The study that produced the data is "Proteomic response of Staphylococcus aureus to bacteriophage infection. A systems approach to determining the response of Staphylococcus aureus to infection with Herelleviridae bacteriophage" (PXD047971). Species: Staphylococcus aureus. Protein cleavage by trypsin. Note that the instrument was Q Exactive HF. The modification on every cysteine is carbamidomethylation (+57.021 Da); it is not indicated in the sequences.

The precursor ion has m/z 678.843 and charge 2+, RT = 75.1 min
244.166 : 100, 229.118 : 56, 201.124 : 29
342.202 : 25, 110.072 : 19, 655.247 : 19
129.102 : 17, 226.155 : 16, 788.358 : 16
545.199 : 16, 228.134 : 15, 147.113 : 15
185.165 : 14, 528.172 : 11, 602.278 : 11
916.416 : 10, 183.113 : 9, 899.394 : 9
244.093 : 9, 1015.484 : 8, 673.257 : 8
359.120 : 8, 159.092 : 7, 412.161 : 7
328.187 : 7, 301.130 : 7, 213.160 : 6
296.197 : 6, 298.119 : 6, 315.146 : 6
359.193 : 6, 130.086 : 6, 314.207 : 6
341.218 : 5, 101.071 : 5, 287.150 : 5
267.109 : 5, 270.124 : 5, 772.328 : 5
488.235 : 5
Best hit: IDIVQWNEDPK (confidence 99%)
Mods: none | Elemental formula: C61H93N15O20 | Calculated monoisotopic mass: 1355.6721 Da | Intensity explained: 82% | Backbone bonds with an ion: 9 of 10 | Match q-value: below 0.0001 | Precursor neutral mass: 1355.671 Da
Peak assignments:
244.166 : 100 = y2, 229.118 : 56 = b2, 201.124 : 29 = a2
342.202 : 25 = b3, 110.072 : 19 = unassigned, 655.247 : 19 = unassigned
129.102 : 17 = y1-H2O, 226.155 : 16 = y2-H2O, 788.358 : 16 = y6
545.199 : 16 = internal WNED, 228.134 : 15 = internal VQ, 147.113 : 15 = y1
185.165 : 14 = internal IV-CO, 528.172 : 11 = unassigned, 602.278 : 11 = y5
916.416 : 10 = y7, 183.113 : 9 = unassigned, 899.394 : 9 = y7-NH3
244.093 : 9 = internal NE, 1015.484 : 8 = y8, 673.257 : 8 = unassigned
359.120 : 8 = internal NED, 159.092 : 7 = imm. W, 412.161 : 7 = unassigned
328.187 : 7 = internal DIV, 301.130 : 7 = internal WN, 213.160 : 6 = internal IV
296.197 : 6 = unassigned, 298.119 : 6 = unassigned, 315.146 : 6 = internal QW
359.193 : 6 = y3, 130.086 : 6 = y1-NH3, 314.207 : 6 = a3
341.218 : 5 = internal IVQ, 101.071 : 5 = imm. Q, 287.150 : 5 = internal QW-CO
267.109 : 5 = unassigned, 270.124 : 5 = unassigned, 772.328 : 5 = unassigned
488.235 : 5 = y4